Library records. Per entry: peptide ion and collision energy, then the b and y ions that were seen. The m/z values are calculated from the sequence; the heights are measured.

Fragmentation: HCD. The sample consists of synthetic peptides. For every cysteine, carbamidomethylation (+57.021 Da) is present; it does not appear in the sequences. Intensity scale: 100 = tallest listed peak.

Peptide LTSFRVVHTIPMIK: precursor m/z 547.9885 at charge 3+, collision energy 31
MZ = 147.1128, h = 61, assignment = y1
MZ = 215.1390, h = 33, assignment = b2
MZ = 260.1969, h = 25, assignment = y2
MZ = 303.1739, h = 3, assignment = b5 2+
MZ = 352.7081, h = 3, assignment = b6 2+
MZ = 391.2374, h = 4, assignment = y3
MZ = 402.2423, h = 2, assignment = b7 2+
MZ = 420.2440, h = 14, assignment = y7 2+
MZ = 469.7782, h = 2, assignment = y8 2+
MZ = 470.7718, h = 28, assignment = b8 2+
MZ = 488.2901, h = 100, assignment = y4
MZ = 521.2957, h = 44, assignment = b9 2+
MZ = 577.8376, h = 28, assignment = b10 2+
MZ = 601.3742, h = 14, assignment = y5
MZ = 605.3406, h = 8, assignment = b5
MZ = 626.3641, h = 17, assignment = b11 2+
MZ = 670.8972, h = 7, assignment = y11 2+
MZ = 691.8843, h = 27, assignment = b12 2+
MZ = 704.4090, h = 11, assignment = b6
MZ = 714.4132, h = 98, assignment = y12 2+
MZ = 748.4263, h = 7, assignment = b13 2+
MZ = 764.9371, h = 87, assignment = y13 2+
MZ = 803.4774, h = 32, assignment = b7
MZ = 839.4808, h = 13, assignment = y7
MZ = 940.5363, h = 22, assignment = b8
MZ = 1041.5840, h = 19, assignment = b9
MZ = 1154.6681, h = 11, assignment = b10

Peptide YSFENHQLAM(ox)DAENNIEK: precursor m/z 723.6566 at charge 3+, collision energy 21
MZ = 147.1128, h = 12, assignment = y1
MZ = 251.1026, h = 44, assignment = b2
MZ = 276.1554, h = 12, assignment = y2
MZ = 453.6907, h = 4, assignment = b7 2+
MZ = 503.2824, h = 4, assignment = y4
MZ = 510.2327, h = 20, assignment = b8 2+
MZ = 527.2136, h = 8, assignment = b4
MZ = 540.2373, h = 44, assignment = y9 2+
MZ = 545.7513, h = 32, assignment = b9 2+
MZ = 575.7559, h = 32, assignment = y10 2+
MZ = 617.3253, h = 16, assignment = y5
MZ = 619.2690, h = 28, assignment = b10 2+
MZ = 632.2979, h = 4, assignment = y11 2+
MZ = 676.7824, h = 40, assignment = b11 2+
MZ = 696.3272, h = 8, assignment = y12 2+
MZ = 712.3010, h = 28, assignment = b12 2+
MZ = 746.3679, h = 48, assignment = y6
MZ = 764.8566, h = 8, assignment = y13 2+
MZ = 776.8223, h = 8, assignment = b13 2+
MZ = 817.4050, h = 24, assignment = y7
MZ = 821.8781, h = 20, assignment = y14 2+
MZ = 886.3994, h = 28, assignment = y15 2+
MZ = 906.3741, h = 4, assignment = b7
MZ = 932.4319, h = 44, assignment = y8
MZ = 947.4072, h = 12, assignment = b16 2+
MZ = 959.9336, h = 100, assignment = y16 2+
MZ = 1003.4496, h = 56, assignment = y17 2+
MZ = 1011.9285, h = 12, assignment = b17 2+
MZ = 1019.4581, h = 24, assignment = b8
MZ = 1079.4674, h = 36, assignment = y9
MZ = 1090.4952, h = 16, assignment = b9
MZ = 1150.5045, h = 16, assignment = y10

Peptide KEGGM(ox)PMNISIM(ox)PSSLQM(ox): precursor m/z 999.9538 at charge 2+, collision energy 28
MZ = 166.0532, h = 26, assignment = y1
MZ = 294.1118, h = 56, assignment = y2
MZ = 407.1959, h = 17, assignment = y3
MZ = 494.2279, h = 12, assignment = y4
MZ = 519.2231, h = 18, assignment = b5
MZ = 661.3011, h = 19, assignment = b12 2+
MZ = 678.3127, h = 100, assignment = y6
MZ = 747.3164, h = 10, assignment = b7
MZ = 753.3435, h = 4, assignment = b14 2+
MZ = 825.3481, h = 25, assignment = y7
MZ = 853.4016, h = 7, assignment = b16 2+
MZ = 861.3593, h = 12, assignment = b8
MZ = 917.4308, h = 9, assignment = b17 2+
MZ = 974.4434, h = 39, assignment = b9
MZ = 1025.4642, h = 11, assignment = y9
MZ = 1061.4755, h = 10, assignment = b10
MZ = 1174.5594, h = 25, assignment = b11
MZ = 1321.5948, h = 38, assignment = b12

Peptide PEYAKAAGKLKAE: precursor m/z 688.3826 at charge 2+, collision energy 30
MZ = 148.0604, h = 19, assignment = y1
MZ = 219.0975, h = 9, assignment = y2
MZ = 227.1026, h = 100, assignment = b2
MZ = 347.1925, h = 53, assignment = y3
MZ = 390.1660, h = 64, assignment = b3
MZ = 460.2766, h = 16, assignment = y4
MZ = 461.2031, h = 43, assignment = b4
MZ = 515.2900, h = 23, assignment = b10 2+
MZ = 575.3350, h = 49, assignment = y11 2+
MZ = 579.3375, h = 92, assignment = b11 2+
MZ = 588.3715, h = 7, assignment = y5
MZ = 589.2980, h = 21, assignment = b5
MZ = 614.8561, h = 77, assignment = b12 2+
MZ = 639.8563, h = 20, assignment = y12 2+
MZ = 645.3930, h = 19, assignment = y6
MZ = 660.3351, h = 25, assignment = b6
MZ = 716.4301, h = 31, assignment = y7
MZ = 731.3723, h = 21, assignment = b7
MZ = 787.4672, h = 57, assignment = y8
MZ = 915.5622, h = 30, assignment = y9
MZ = 986.5993, h = 26, assignment = y10
MZ = 1029.5728, h = 28, assignment = b10
MZ = 1149.6626, h = 22, assignment = y11
MZ = 1278.7052, h = 7, assignment = y12